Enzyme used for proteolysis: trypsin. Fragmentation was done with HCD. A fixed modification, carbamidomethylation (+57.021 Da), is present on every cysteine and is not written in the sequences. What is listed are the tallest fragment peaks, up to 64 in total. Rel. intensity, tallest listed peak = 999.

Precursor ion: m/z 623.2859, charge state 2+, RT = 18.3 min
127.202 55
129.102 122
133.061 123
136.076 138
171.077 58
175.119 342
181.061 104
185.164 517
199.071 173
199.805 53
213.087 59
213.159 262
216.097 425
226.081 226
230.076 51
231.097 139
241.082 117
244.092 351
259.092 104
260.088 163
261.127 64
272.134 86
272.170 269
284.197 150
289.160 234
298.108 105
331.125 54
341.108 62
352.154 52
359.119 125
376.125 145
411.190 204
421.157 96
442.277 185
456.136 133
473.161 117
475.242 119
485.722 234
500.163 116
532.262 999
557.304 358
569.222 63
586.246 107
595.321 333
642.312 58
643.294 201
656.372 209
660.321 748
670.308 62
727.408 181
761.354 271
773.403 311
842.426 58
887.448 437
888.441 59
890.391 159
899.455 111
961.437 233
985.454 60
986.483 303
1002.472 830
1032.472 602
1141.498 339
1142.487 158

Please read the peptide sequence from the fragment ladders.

With a charge of 2+, the precursor at m/z 623.2859 amounts to 1244.557 Da as a neutral molecule.

y series, reading in from the C-terminus, initial value water plus a proton (19.018):
y1 175.119: +156.101 = R
y2 289.160: +114.041 = N
y3 475.242: +186.082 = W
y4 532.262: +57.020 = G
y5 660.321: +128.059 = Q
y6 773.403: +113.082 = L/I
y7 887.448: +114.045 = N
y8 1002.472: +115.024 = D
Gap between the last y ion and the whole peptide (MH+): 243.09 = perhaps D + Q, or E + N, or G + W (order unknown)

From a start of one proton (1.007), the b ions read from the N-terminal end:
b2 244.092: +243.085 = perhaps D + Q, or E + N, or G + W (order unknown)
b3 359.119: +115.027 = D
b4 473.161: +114.042 = N
b5 586.246: +113.085 = L/I

These steps get as far as [243.085]DNLQGWNR, leaving the gaps open. L is written for L/I.

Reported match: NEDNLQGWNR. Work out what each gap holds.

Gap 243.085 -> NE (243.086)
The peptide's calculated mass is 1244.553 Da.

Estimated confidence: 0.99
Peak labels:
ion	m/z
y1	175.12
a2	216.10
b2-H2O	226.08
int DN	230.08
b2	244.09
y2-NH3	272.13
y2	289.16
a3	331.13
b3-H2O	341.11
b3	359.12
b4-NH3	456.14
b4	473.16
y3	475.24
y4	532.26
b5-NH3	569.22
b5	586.25
y5-NH3	643.29
y5	660.32
y6	773.40
y7	887.45
y8-NH3	985.45
y8	1002.47